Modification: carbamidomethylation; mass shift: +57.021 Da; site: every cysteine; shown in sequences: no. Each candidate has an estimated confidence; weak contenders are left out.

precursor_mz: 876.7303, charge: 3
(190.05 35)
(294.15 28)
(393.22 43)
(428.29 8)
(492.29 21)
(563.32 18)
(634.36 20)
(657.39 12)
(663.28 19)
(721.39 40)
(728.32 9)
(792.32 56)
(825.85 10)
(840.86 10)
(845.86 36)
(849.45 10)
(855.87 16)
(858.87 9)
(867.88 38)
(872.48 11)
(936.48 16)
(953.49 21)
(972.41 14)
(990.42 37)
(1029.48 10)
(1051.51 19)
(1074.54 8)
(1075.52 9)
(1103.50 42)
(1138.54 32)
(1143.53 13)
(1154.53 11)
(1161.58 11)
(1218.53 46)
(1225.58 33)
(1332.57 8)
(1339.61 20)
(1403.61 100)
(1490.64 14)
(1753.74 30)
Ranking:
1. (ac)-M(ox)DTTREPTLDNASSDSQSAAVVM(ox)K | 99%
Modifications: acetylation on the N-terminus, oxidation on M1 and oxidation on M23
Molecular formula: C104H174N30O45S2
Mass error: -0.0 ppm
Backbone bonds with an ion: 18 of 23
Protein match: ABC efflux transporter, ATP-binding protein (NVIE_028580, A0A060HVQ3)
Location: 1-24
Taxon: Nitrososphaera viennensis
Peak assignments: 190.05: b1 | 294.15: y2 | 393.22: y3 | 428.29: y4-CH4SO | 492.29: y4 | 563.32: y5 | 634.36: y6 | 657.39: y7-CH4SO | 663.28: b5 | 721.39: y7 | 728.32: b6-CH4SO | 792.32: b6 | 849.45: y8 | 872.48: y9-CH4SO | 936.48: y9 | 972.41: b8-H2O | 990.42: b8 | 1051.51: y10 | 1074.54: y11-CH4SO | 1103.50: b9 | 1138.54: y11 | 1154.53: b10-CH4SO | 1161.58: y12-CH4SO | 1218.53: b10 | 1225.58: y12 | 1332.57: b11 | 1339.61: b12-CH4SO | 1403.61: b12 | 1490.64: b13

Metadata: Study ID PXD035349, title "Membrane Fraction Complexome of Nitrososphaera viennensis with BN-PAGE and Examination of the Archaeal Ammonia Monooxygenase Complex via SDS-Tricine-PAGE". Source organism: Nitrososphaera viennensis EN76. The sample: strain: EN76; material: membrane fraction; medium: freshwater medium with ammonium chloride and pyruvate; setting: continuous bioreactor culture; extract: n-dodecyl-beta-D-maltoside solubilised membrane proteins, gel bands. Peptides were generated by digestion with trypsin. Mass spectrometer used: Q Exactive HF. Peaks come from MaxQuant's processed lists, in which most multiply charged fragments are given as 1+.